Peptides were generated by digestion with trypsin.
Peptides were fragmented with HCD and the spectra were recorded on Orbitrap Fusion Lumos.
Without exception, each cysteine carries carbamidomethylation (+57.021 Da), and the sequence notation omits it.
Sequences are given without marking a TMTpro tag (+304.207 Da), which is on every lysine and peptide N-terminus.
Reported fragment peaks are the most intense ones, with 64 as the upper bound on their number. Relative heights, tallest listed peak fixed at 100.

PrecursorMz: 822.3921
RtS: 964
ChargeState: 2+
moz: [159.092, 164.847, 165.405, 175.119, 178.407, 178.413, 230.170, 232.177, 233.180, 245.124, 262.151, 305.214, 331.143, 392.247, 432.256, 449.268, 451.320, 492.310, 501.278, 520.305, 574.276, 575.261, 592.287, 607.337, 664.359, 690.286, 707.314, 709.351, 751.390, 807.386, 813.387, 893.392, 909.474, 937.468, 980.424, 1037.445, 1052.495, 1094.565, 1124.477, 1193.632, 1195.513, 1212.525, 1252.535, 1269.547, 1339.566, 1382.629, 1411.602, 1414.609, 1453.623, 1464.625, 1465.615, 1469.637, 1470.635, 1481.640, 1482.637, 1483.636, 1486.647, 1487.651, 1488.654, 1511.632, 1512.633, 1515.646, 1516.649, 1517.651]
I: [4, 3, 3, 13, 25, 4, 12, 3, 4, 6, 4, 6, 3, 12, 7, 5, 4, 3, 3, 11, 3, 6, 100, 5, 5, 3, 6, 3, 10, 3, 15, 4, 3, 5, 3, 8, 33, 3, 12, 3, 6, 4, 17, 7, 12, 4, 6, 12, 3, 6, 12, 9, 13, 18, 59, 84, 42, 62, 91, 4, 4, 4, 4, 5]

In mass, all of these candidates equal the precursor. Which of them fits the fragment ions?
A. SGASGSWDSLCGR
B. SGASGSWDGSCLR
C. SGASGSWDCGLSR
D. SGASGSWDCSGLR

C = SGASGSWDCGLSR. How many b and y ions match? 18 for A, 18 for B, 22 for C and 20 for D.

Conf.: firm, 99%
Fragment annotation: 159.092 [immonium W] | 175.119 [y1] | 245.124 [y2-17] | 262.151 [y2] | 305.214 [tag ion] | 331.143 [CGL internal] | 392.247 [b1] | 432.256 [y4] | 449.268 [b2] | 492.310 [a3] | 520.305 [b3] | 574.276 [y5-18] | 575.261 [y5-17] | 592.287 [y5] | 607.337 [b4] | 664.359 [b5] | 690.286 [y6-17] | 707.314 [y6] | 751.390 [b6] | 813.387 [precursor-18^2] | 893.392 [y7] | 909.474 [a7] | 937.468 [b7] | 980.424 [y8] | 1037.445 [y9] | 1052.495 [b8] | 1124.477 [y10] | 1195.513 [y11] | 1212.525 [b9] | 1252.535 [y12] | 1269.547 [b10] | 1382.629 [b11]